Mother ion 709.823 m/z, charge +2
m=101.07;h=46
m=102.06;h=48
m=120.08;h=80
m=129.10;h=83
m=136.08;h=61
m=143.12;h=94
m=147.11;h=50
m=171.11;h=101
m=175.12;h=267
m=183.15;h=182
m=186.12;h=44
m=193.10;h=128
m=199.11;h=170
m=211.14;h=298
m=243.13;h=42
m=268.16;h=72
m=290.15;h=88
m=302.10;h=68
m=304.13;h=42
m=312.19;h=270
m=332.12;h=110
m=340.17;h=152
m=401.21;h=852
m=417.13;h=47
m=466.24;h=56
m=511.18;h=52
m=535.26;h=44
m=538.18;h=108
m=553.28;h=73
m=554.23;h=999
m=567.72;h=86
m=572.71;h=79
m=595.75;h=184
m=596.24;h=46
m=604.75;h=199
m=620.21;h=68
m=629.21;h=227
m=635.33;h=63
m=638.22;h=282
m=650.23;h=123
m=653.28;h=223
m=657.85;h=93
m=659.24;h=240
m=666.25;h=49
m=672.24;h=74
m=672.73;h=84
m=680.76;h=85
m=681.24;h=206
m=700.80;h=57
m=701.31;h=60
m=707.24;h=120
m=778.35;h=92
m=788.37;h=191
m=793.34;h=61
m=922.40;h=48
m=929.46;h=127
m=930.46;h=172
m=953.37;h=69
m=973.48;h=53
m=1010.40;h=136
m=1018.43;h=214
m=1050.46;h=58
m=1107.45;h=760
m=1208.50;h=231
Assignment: LPTPGC[Carbamidomethyl]YNDPER (near certain)
Theoretical neutral mass: 1417.6296 Da | Share of listed intensity explained: 58% | Bond coverage: 8 of 11 | Neutral mass: 1417.631 Da
Marked peaks: y1+ = 175.12 | y3+ = 401.21 | y6+ = 793.34 | y7+ = 953.37 | y8+ = 1010.40 | y9+ = 1107.45 | y9++ = 554.23 | y10+ = 1208.50 | y10++ = 604.75 | y11++ = 653.28 | b2+ = 211.14 | b3+ = 312.19 | b9+ = 1018.43 | y10-H2O++ = 595.75 | y10-NH3++ = 596.24 | a2+ = 183.15 | precursor-NH3++ = 701.31 | internal PT-CO = 171.11 | internal PT = 199.11 | internal PGC[Carbamidomethyl]YND = 707.24 | immonium E = 102.06 | immonium Y = 136.08

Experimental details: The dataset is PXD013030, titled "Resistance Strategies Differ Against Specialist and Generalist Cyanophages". The proteins underwent trypsin digestion. Precursors were fragmented using HCD; instrument: Q Exactive.